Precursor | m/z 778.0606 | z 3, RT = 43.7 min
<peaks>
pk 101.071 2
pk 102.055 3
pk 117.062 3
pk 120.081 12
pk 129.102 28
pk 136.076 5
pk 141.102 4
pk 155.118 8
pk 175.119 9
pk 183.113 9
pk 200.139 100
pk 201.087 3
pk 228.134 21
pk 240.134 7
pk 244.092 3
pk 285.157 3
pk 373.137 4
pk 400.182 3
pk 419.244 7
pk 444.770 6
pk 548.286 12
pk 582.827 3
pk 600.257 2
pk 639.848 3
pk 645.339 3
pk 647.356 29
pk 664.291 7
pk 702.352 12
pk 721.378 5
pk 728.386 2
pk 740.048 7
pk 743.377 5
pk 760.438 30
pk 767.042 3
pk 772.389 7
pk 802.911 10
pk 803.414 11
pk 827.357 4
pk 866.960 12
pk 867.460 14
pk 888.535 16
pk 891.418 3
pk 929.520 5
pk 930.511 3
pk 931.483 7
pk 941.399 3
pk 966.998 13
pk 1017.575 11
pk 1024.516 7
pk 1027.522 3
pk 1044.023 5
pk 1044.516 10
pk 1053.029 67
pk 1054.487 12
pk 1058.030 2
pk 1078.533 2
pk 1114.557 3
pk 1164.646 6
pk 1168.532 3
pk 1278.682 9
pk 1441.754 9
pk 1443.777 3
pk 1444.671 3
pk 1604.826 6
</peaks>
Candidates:
  NIGDAEKYYNFEKIVEMIR, high
Molecular formula: C105H162N26O32S
Monoisotopic mass: 2331.1569 Da
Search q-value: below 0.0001
Protein match: alpha-L-fucosidase (Amuc_0392, B2UNB9)
Residues: 219-237
Neutral mass: 2331.160 Da
Order taken from the database: M17-I18
Ion assignments:
<peaks>
pk 101.071 2 = ?
pk 102.055 3 = immonium E
pk 117.062 3 = ?
pk 120.081 12 = immonium F
pk 129.102 28 = ?
pk 136.076 5 = immonium Y
pk 141.102 4 = ?
pk 155.118 8 = ?
pk 175.119 9 = y1
pk 183.113 9 = ?
pk 200.139 100 = a2
pk 201.087 3 = int AE
pk 228.134 21 = b2
pk 240.134 7 = ?
pk 244.092 3 = int GDA
pk 285.157 3 = b3
pk 373.137 4 = int GDAE
pk 400.182 3 = b4
pk 419.244 7 = y3
pk 444.770 6 = y7^2+
pk 548.286 12 = y4
pk 582.827 3 = y9^2+
pk 600.257 2 = b6
pk 639.848 3 = y10^2+
pk 645.339 3 = ?
pk 647.356 29 = y5
pk 664.291 7 = ?
pk 702.352 12 = y17^3+
pk 721.378 5 = y11^2+
pk 728.386 2 = ?
pk 740.048 7 = y18^3+
pk 743.377 5 = ?
pk 760.438 30 = y6
pk 767.042 3 = ?
pk 772.389 7 = p-NH3^3+
pk 802.911 10 = y12^2+
pk 803.414 11 = y12^2+ 13C
pk 827.357 4 = ?
pk 866.960 12 = y13^2+
pk 867.460 14 = y13^2+ 13C
pk 888.535 16 = y7
pk 891.418 3 = b8
pk 929.520 5 = ?
pk 930.511 3 = ?
pk 931.483 7 = y14^2+
pk 941.399 3 = ?
pk 966.998 13 = y15^2+
pk 1017.575 11 = y8
pk 1024.516 7 = y16^2+
pk 1027.522 3 = ?
pk 1044.023 5 = y17-H2O^2+
pk 1044.516 10 = y17-NH3^2+
pk 1053.029 67 = y17^2+
pk 1054.487 12 = b9
pk 1058.030 2 = ?
pk 1078.533 2 = ?
pk 1114.557 3 = ?
pk 1164.646 6 = y9
pk 1168.532 3 = b10
pk 1278.682 9 = y10
pk 1441.754 9 = y11
pk 1443.777 3 = ?
pk 1444.671 3 = ?
pk 1604.826 6 = y12
</peaks>

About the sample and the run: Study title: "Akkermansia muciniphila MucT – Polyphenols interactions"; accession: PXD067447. Taxonomy: Akkermansia muciniphila ATCC BAA-835. Recorded for this sample: strain: MucT (ATCC BAA-835); material: cells; medium: basal medium; treatment: vehicle control; time: 12 h. Protease used: trypsin. Acquisition: HCD on Orbitrap Exploris 480.